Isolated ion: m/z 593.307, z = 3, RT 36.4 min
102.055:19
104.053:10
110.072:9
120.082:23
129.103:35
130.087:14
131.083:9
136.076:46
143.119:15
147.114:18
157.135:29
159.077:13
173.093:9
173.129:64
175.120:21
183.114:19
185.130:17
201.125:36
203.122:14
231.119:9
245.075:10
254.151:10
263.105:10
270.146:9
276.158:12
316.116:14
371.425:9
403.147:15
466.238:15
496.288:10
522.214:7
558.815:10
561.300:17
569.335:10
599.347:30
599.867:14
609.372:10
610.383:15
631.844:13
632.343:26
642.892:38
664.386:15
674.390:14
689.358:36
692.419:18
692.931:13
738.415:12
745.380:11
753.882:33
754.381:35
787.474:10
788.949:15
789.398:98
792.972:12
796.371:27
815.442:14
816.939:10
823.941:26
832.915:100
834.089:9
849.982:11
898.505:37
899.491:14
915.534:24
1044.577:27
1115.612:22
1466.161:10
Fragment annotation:
147.114  y1
276.158  y2
561.300  y4
674.390  y5
787.474  y6
915.534  y7
1044.577  y8
1115.612  y9
631.844  y10++
689.358  y11++
753.882  y12++
789.398  y13++
832.915  y14++
201.125  b2
129.103  y1-H2O
130.087  y1-NH3
898.505  y7-NH3
183.114  b2-H2O
254.151  b3-H2O
173.129  a2
131.083  internal SA-CO
159.077  internal SA
263.105  internal DF
316.116  internal AED
403.147  internal SAED
102.055  imm(E)
120.082  imm(F)
754.381  y12++ isotope
Leading candidate: LSAEDFAEQLLREEK
Probability: 0.99
Mods: none
Formula: C77H124N20O28
Calculated mass: 1776.8894 Da
Share of listed intensity explained: 56%
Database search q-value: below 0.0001
Protein match: Aminotransferase (DEACI_1965, A0A8S0VXT4)
Species: Acididesulfobacillus acetoxydans
Neutral mass: 1776.899 Da
Stretches of unproven order: R12-E13

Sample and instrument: The biological source of the sample is Acididesulfobacillus acetoxydans. Conditions of this sample: strain: DSM 29876; material: cells; medium: anoxic basal medium with glycerol and yeast extract; time: mid-exponential phase; treatment: nitrate as electron acceptor (20 mM nitrate). Protease for the digest: trypsin. Fragmentation: HCD; instrument: Orbitrap Exploris 480.